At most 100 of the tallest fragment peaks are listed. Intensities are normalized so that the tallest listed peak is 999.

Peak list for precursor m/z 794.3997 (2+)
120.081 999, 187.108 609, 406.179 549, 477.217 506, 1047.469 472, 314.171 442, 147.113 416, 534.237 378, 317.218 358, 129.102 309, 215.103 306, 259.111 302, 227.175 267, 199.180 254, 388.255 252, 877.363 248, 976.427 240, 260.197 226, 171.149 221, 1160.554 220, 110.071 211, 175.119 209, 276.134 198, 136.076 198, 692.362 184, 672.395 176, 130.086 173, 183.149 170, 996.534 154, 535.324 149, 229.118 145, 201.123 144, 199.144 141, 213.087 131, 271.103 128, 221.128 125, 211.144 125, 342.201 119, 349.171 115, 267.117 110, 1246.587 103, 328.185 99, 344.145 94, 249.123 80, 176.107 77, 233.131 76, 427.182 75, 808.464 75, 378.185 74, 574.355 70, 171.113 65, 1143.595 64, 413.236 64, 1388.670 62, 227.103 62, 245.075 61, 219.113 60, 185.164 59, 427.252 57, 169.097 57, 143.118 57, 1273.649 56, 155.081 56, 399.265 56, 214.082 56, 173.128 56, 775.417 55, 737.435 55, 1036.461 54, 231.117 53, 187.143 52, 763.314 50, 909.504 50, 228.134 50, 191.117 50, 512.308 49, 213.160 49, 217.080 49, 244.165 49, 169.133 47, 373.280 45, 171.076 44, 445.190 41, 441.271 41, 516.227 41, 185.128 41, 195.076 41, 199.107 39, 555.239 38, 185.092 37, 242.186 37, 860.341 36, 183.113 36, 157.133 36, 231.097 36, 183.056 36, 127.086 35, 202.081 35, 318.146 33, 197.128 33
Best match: DVETFSTAYSNLLK (confidence 99%)
PTMs: none; Molecular formula: C71H110N16O25; Precursor mass error: +1.3 ppm; Share of listed intensity explained: 28%; Bonds covered: 9 of 13; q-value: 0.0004; Protein: Signal recognition particle 14 kDa protein (LOC118275835, A0A2H1WYW6); Residues: 74-87; Protein's organism: Spodoptera frugiperda; Order not shown by the fragments: D1-V2, T7-Y9, S10-N11
Peaks accounted for:
147.113,y_1
260.197,y_2
373.280,y_3
574.355,y_5
909.504,y_8
996.534,y_9
1143.595,y_10
215.103,b_2
344.145,b_3
445.190,b_4
129.102,y_1-H2O
130.086,y_1-NH3
242.186,y_2-H2O
427.182,b_4-H2O
187.108,a_2
120.081,Imm-F
136.076,Imm-Y

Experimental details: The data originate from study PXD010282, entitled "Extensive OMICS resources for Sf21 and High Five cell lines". The study covers Spodoptera frugiperda and Trichoplusia ni. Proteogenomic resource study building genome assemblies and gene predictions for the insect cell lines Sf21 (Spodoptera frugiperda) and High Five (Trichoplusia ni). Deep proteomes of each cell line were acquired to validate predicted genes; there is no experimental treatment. Sample details: strain: Sf21; material: cells; extract: tryptic peptides, high pH reversed-phase prefractionated; method: MaxQuant Andromeda peak list, HCD FTMS. Enzymatic digestion was performed using trypsin. Note that fragments of known charge are reported as if singly charged.